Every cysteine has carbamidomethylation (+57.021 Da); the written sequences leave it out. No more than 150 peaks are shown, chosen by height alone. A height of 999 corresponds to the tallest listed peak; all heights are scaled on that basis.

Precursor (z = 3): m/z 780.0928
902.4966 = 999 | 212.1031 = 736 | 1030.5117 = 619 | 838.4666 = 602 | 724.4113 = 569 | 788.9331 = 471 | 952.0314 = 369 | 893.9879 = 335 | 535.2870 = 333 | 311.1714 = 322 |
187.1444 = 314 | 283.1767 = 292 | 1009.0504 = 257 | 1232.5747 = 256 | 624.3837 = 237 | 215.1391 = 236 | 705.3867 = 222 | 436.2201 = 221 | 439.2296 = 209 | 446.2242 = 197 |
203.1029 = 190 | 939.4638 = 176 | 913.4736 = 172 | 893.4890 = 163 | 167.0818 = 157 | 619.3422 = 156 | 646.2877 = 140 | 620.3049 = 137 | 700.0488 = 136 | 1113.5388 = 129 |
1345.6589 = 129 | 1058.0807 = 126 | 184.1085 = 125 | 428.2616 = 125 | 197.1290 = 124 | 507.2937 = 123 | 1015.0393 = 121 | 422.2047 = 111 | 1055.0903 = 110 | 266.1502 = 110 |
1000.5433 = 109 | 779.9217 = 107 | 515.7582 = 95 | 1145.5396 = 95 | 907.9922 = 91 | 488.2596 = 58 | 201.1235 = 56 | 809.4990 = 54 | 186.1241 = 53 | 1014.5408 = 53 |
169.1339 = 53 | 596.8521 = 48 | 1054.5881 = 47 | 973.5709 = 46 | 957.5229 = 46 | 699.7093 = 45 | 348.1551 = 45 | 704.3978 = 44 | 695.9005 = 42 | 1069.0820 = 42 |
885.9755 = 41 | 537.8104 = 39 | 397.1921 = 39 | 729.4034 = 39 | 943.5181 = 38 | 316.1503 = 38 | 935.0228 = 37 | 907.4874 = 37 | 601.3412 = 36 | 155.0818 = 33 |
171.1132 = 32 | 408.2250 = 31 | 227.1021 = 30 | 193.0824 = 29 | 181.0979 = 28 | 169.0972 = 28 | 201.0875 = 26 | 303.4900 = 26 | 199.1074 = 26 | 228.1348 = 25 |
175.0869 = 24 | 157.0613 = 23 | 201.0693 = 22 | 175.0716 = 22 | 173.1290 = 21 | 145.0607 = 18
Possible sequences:
- [Gln->pyro-Glu]-QLPNVQVEGPTPNRPRKQLPS | good, 90%
Formula: C102H168N32O31
From protein: Cytokine receptor common subunit beta (Csf2rb, P26955)
Protein positions: 568-588
Species: Mus musculus
Precursor neutral mass: 2337.257 Da
Residues whose order the peaks leave open: Q1-L2, P10-T11, P12-L19, P20-S21
Assigned peaks: 197.13 -> a2; 203.10 -> y2; 311.17 -> internal-PNV; 408.23 -> a4; 436.22 -> b4; 439.23 -> internal-PNVQ; 507.29 -> a5; 535.29 -> b5; 596.85 -> y10(2+); 695.90 -> y12(2+); 705.39 -> y19(3+); 724.41 -> y13(2+); 788.93 -> y14(2+); 838.47 -> y15(2+); 893.49 -> y16-H2O(2+); 893.99 -> y16-NH3(2+); 902.50 -> y16(2+); 943.52 -> y17-NH3(2+); 952.03 -> y17(2+); 1000.54 -> y18-NH3(2+); 1009.05 -> y18(2+)

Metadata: No protease was added before measurement. Acquisition instrument: Q Exactive.